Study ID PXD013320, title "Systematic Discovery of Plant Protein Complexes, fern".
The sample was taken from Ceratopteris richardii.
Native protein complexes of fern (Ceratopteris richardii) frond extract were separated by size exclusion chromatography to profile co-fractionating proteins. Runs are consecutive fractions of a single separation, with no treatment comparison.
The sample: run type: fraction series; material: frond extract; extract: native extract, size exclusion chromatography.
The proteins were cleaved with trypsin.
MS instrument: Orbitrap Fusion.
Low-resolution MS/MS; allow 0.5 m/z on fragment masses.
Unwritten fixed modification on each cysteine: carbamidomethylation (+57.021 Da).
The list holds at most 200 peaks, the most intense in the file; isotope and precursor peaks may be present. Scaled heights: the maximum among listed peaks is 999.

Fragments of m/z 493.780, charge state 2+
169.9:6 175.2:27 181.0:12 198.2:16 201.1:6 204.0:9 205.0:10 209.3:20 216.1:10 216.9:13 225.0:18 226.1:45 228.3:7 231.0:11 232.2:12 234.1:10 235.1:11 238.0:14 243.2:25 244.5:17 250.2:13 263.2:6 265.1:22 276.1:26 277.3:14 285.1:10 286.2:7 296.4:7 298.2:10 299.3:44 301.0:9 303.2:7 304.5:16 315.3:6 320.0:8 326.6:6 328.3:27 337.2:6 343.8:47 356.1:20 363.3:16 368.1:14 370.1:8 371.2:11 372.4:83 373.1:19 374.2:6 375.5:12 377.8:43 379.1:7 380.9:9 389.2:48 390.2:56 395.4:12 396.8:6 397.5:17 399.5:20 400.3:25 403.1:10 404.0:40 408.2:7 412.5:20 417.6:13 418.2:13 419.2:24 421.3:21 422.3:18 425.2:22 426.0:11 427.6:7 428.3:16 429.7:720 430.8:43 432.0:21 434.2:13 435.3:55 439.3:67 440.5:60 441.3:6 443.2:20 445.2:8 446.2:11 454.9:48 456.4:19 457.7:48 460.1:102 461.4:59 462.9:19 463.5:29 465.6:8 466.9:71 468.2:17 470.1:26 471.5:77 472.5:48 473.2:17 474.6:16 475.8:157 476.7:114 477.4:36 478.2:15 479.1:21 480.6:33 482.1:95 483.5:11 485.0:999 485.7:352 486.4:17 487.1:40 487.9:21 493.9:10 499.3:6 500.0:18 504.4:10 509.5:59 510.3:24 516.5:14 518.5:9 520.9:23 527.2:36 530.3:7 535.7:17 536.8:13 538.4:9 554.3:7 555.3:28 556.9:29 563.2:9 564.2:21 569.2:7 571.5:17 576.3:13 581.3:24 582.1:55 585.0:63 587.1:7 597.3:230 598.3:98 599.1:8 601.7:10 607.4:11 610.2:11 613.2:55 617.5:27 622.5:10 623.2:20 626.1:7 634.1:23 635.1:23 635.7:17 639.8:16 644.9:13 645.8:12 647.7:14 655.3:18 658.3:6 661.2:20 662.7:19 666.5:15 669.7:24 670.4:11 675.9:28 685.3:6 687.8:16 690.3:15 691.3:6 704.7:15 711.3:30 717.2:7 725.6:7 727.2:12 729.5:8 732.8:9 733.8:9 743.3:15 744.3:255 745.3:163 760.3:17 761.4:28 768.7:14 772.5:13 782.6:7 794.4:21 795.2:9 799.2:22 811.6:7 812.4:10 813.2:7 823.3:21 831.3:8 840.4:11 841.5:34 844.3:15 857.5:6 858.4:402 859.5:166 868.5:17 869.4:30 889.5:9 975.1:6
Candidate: KNFHALTR
Assignment confidence: very strong
Modified residues: none; Calculated monoisotopic mass: 985.5457 Da; Explained intensity: 49%; Cleavages seen: 7 of 7; Source protein: malate dehydrogenase (NADP(+)) (KP509_19G013200, A0A8T2SM15); Species: Ceratopteris richardii; Measured neutral mass: 985.545 Da; Order not shown by the fragments: none
Peaks accounted for: 175.2 y1+, 226.1 b2-NH3+, 243.2 b2+, 276.1 y2+, 389.2 y3+, 390.2 b3+, 429.7 y7++, 460.1 y4+, 485.0 prec-H2O++, 485.7 prec-NH3++, 527.2 b4+, 581.3 b5-NH3+, 597.3 y5+, 598.3 b5+, 711.3 b6+, 744.3 y6+, 794.4 b7-H2O+, 795.2 b7-H2O+ M+1, 858.4 y7+, 859.5 y7+ M+1